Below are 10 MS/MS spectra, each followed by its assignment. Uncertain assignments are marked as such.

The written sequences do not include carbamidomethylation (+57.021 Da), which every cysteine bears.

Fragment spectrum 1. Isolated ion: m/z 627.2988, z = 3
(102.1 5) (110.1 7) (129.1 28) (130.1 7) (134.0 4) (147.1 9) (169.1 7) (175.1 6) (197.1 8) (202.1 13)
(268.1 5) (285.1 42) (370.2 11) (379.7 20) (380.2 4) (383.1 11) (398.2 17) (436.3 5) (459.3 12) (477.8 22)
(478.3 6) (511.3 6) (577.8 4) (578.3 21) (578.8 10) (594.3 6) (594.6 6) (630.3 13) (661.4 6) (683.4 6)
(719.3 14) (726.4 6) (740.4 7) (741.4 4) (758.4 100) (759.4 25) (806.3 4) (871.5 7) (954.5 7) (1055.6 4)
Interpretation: none found
Neutral mass: 1878.875 Da

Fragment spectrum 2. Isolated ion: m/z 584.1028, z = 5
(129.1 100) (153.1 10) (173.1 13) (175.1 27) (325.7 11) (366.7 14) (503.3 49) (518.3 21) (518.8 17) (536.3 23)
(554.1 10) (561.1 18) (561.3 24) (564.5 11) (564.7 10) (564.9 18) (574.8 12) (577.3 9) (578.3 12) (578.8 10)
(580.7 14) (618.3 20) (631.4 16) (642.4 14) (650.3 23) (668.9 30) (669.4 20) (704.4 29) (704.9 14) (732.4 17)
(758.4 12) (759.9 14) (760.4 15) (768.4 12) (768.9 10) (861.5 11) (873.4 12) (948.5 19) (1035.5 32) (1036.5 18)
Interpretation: unidentified
Neutral mass: 2915.478 Da

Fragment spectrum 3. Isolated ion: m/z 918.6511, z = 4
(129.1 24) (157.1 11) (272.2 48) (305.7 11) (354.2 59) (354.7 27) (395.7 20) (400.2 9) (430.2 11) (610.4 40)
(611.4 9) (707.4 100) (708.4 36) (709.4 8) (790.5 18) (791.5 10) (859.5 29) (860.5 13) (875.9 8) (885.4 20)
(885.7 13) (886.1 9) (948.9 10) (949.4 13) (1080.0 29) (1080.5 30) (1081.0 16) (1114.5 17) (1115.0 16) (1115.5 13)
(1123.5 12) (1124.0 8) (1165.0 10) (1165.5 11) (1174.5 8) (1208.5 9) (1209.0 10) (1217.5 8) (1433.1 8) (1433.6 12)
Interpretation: no confident match
Neutral mass: 3670.575 Da

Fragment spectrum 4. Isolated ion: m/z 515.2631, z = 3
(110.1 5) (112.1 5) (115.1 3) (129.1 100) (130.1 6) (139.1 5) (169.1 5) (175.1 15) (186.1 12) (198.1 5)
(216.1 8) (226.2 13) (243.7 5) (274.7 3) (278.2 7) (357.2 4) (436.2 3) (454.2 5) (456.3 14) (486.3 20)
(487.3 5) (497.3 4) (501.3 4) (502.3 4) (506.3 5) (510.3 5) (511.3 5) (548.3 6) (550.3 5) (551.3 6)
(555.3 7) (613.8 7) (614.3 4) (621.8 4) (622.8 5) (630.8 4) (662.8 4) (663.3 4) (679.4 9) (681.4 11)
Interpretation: no reliable match
Neutral mass: 1542.767 Da

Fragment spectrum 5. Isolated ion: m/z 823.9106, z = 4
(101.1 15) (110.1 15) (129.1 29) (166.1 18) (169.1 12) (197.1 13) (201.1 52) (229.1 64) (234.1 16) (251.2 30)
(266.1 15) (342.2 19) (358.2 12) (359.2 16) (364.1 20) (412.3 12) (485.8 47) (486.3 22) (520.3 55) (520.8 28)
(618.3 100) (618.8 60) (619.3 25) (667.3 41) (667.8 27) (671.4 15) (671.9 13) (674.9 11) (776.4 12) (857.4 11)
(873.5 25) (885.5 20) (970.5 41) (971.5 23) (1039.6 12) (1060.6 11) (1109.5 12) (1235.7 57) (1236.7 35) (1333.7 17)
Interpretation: no peptide assigned
Neutral mass: 3291.613 Da

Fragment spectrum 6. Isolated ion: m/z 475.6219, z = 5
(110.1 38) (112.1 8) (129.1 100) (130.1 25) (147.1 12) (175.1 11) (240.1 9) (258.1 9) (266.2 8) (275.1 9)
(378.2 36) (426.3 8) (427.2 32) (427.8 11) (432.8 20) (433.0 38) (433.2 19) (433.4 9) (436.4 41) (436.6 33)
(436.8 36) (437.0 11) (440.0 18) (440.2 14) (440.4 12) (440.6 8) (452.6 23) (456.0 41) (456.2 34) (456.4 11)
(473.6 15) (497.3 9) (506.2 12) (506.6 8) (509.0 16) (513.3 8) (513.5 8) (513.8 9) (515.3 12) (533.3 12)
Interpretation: none found
Neutral mass: 2373.073 Da

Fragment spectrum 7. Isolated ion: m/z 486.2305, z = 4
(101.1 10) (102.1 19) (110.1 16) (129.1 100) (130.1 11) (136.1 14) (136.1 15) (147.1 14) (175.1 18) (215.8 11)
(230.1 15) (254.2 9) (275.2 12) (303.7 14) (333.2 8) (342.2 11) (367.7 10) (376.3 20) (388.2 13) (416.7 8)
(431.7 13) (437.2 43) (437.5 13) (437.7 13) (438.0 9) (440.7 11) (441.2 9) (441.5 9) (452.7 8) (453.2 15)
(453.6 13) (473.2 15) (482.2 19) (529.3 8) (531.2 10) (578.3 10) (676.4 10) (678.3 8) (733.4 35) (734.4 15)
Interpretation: no reliable match
Neutral mass: 1940.893 Da

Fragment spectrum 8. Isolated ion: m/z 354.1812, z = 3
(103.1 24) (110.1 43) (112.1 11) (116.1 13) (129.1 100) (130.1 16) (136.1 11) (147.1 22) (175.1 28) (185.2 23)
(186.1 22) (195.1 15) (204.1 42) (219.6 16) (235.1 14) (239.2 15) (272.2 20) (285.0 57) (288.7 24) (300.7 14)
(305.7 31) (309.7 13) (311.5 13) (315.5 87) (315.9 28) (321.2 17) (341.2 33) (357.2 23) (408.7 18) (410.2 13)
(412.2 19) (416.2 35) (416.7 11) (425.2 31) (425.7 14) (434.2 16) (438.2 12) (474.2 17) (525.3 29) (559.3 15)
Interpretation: unidentified
Neutral mass: 1059.522 Da

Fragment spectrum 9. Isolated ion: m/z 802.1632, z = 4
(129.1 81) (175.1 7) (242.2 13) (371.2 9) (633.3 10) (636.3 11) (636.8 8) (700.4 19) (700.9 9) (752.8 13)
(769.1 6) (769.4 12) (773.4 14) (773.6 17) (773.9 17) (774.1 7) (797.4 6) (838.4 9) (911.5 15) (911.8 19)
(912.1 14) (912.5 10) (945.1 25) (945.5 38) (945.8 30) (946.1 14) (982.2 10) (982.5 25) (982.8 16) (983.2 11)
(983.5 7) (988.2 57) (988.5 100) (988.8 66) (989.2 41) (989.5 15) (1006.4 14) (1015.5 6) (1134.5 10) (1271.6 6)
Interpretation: none found
Neutral mass: 3204.624 Da

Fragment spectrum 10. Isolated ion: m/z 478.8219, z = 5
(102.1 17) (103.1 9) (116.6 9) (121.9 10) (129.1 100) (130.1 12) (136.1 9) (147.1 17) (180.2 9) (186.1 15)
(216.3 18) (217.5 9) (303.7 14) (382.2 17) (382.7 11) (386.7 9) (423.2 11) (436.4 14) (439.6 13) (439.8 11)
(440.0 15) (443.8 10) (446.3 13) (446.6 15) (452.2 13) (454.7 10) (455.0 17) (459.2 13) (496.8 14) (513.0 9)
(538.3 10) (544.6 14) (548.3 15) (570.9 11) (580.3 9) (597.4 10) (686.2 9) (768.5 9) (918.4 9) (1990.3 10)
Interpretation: no confident match
Neutral mass: 2389.073 Da

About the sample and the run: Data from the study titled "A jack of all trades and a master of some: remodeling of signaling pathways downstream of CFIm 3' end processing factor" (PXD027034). The sample originates from Homo sapiens. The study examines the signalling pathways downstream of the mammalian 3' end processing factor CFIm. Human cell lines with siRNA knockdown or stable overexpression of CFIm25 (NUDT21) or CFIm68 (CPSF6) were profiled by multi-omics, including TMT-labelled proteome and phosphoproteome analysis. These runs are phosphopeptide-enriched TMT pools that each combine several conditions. Instrument for these spectra: Q Exactive HF. Expect fragment mass errors of up to 0.5 m/z.